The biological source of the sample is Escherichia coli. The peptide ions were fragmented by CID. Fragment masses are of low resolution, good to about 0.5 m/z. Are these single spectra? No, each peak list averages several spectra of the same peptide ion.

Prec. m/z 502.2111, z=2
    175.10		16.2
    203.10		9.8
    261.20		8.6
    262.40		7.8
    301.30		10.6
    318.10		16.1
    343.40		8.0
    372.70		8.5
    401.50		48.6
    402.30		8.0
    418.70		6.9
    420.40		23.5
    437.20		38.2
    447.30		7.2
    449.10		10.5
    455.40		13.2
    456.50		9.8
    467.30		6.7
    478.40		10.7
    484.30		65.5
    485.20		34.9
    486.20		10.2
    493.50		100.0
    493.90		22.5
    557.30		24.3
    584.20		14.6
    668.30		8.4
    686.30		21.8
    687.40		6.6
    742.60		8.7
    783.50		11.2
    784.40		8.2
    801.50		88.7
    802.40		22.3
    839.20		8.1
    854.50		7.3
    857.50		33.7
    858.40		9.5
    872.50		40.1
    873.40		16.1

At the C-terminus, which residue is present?
That is lysine (K).

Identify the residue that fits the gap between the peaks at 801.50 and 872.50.
The gap is 71.00, which matches alanine (A), residue mass 71.04.

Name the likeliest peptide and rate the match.
1) MADEHGTDK, probability 0.99

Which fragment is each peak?
557.30 y_5; 686.30 y_6; 801.50 y_7; 401.50 y_7(2+); 872.50 y_8; 203.10 b_2; 318.10 b_3; 447.30 b_4; 584.20 b_5; 857.50 b_8; 668.30 y_6-18; 854.50 y_8-18; 175.10 a_2; 493.50 prec-18(2+); 687.40 y_6 isotope; 802.40 y_7 isotope; 858.40 b_8 isotope; 873.40 y_8 isotope